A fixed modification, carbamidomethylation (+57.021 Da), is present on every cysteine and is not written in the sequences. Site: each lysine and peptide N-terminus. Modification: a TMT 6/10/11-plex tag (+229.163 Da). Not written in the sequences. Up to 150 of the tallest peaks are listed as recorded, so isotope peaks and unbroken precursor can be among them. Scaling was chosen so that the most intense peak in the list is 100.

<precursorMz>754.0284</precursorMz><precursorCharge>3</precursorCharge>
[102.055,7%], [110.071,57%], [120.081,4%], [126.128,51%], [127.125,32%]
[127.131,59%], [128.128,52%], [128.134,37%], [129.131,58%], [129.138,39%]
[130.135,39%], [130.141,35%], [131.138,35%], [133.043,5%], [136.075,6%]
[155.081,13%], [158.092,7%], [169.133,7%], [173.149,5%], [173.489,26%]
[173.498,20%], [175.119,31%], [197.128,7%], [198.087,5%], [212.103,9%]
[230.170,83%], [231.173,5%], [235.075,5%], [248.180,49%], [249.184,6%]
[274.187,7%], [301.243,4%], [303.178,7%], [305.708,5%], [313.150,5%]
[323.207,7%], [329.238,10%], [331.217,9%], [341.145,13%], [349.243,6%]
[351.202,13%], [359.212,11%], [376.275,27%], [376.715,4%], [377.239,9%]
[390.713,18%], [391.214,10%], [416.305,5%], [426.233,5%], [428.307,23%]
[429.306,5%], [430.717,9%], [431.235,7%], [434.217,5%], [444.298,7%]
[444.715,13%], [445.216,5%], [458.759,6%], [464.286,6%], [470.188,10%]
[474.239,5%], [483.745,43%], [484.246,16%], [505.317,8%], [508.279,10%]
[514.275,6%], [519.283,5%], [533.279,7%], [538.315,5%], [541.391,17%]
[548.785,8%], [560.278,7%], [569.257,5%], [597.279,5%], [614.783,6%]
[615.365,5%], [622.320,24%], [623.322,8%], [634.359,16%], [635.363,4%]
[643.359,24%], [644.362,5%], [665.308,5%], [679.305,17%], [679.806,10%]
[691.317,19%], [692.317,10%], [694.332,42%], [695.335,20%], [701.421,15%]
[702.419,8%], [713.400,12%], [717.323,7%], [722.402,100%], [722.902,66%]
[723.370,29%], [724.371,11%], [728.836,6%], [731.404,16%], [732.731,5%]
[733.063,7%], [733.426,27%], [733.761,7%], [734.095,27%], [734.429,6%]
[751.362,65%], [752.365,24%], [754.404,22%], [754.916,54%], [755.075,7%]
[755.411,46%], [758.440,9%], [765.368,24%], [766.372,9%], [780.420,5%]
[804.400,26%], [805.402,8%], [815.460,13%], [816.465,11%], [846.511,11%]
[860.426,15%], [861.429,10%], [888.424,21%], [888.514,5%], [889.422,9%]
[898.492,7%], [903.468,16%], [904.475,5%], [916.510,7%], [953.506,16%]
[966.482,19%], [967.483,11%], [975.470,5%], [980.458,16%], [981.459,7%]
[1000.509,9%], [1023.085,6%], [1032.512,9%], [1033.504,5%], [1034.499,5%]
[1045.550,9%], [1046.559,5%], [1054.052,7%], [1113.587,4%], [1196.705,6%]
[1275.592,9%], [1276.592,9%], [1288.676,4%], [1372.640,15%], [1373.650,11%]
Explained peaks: 102.06 is immonium E; 110.07 is immonium H; 120.08 is immonium F; 126.13 is reporter; 127.13 is reporter; 127.13 is reporter; 128.13 is reporter; 128.13 is reporter; 129.13 is reporter; 129.14 is reporter; 130.14 is reporter; 130.14 is reporter; 131.14 is reporter; 158.09 is y1-NH3; 175.12 is y1; 212.10 is int. PGG; 230.17 is whole tag; 231.17 is whole tag isotope; 303.18 is y3; 341.15 is int. PGGE; 349.24 is a1; 377.24 is b1; 431.24 is y4; 444.72 is b5++; 445.22 is b5++ isotope; 470.19 is int. PGGEE; 508.28 is b2; 560.28 is y5; 569.26 is int. PGGEEV; 614.78 is b9++; 622.32 is b3; 623.32 is b3 isotope; 679.31 is b10++; 679.81 is b10++ isotope; 691.32 is y6; 692.32 is y6 isotope; 723.37 is a4; 724.37 is a4 isotope; 728.84 is b11++; 751.36 is b4; 752.37 is b4 isotope; 804.40 is y7; 805.40 is y7 isotope; 860.43 is a5; 861.43 is a5 isotope; 888.42 is b5; 889.42 is b5 isotope; 903.47 is y8; 904.48 is y8 isotope; 1032.51 is y9; 1275.59 is y12; 1276.59 is y12 isotope; 1372.64 is y13; 1373.65 is y13 isotope
Proposed peptide: FMNEHPGGEEVLMEQAGR
How sure: almost certain, 99%
PTMs: only the fixed ones | Intensity explained: 47% | Bonds covered: 14 of 17 | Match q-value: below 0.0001 | Order not shown by the fragments: G7-E9, A16-G17
Further peaks fit a co-eluting peptide: VVLCGGTESM(ox)SQAPYCVR [z=3] - 274.19 is y2; 428.31 is b2; 434.22 is y3; 541.39 is b3; 597.28 is y4; 694.33 is y5; 701.42 is b4; 758.44 is b5; 765.37 is y6; 815.46 is b6; 916.51 is b7; 980.46 is y8; 1045.55 is b8

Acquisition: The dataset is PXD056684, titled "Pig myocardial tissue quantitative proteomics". Sampled organism(s): Sus scrofa domesticus. Sample conditions: strain: Large White; material: myocardial tissue. The protease used was trypsin. Mass spectrometer Orbitrap Fusion, fragmentation HCD.